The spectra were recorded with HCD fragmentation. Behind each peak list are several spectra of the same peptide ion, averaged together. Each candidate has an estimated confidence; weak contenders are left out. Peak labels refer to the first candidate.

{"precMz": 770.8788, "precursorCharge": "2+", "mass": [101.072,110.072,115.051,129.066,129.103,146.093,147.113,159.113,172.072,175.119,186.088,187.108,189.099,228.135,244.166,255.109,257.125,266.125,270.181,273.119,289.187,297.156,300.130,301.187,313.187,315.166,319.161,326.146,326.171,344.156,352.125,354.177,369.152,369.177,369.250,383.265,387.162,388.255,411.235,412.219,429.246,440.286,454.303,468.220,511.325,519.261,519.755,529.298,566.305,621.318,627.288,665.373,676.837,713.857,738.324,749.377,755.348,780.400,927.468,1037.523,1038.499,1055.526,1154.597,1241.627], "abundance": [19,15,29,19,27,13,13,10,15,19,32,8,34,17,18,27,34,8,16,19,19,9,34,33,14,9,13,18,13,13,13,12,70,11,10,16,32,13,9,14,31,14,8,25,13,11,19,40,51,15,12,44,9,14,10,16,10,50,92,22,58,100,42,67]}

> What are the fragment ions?
101.072 Imm-Q
110.072 Imm-H
115.051 b1
129.103 y1-H2O
147.113 y1
159.113 internal SV-CO
172.072 b2
186.088 internal GQ
187.108 internal SV
228.135 internal VQ
244.166 y2
255.109 internal GQS-H2O
266.125 internal HQ
273.119 internal GQS
297.156 internal QSV-H2O
300.130 b3
301.187 y3
315.166 internal QSV
369.152 b4-H2O
387.162 b4
411.235 y4-H2O
412.219 y4-NH3
429.246 y4
468.220 b5-H2O
519.261 y9-H2O++
519.755 y9-NH3++
566.305 y5
621.318 y11++
665.373 y6
676.837 y12-NH3++
713.857 y13++
780.400 y7
927.468 y8
1037.523 y9-H2O
1038.499 y9-NH3
1055.526 y9
1154.597 y10
1241.627 y11

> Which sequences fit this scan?
1. (+43.01)-AGQSVQFDVHQGPK, very high, 99%

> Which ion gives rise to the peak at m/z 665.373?
At m/z 665.373: y6, corresponding to the last 6 residues (VHQGPK), charge 1+.

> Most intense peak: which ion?
m/z 1055.526 is y9: the last 9 residues (QFDVHQGPK), charge 1+.

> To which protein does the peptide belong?
Cold shock-like protein CspD (cspD, P0A968), residues 44 to 57.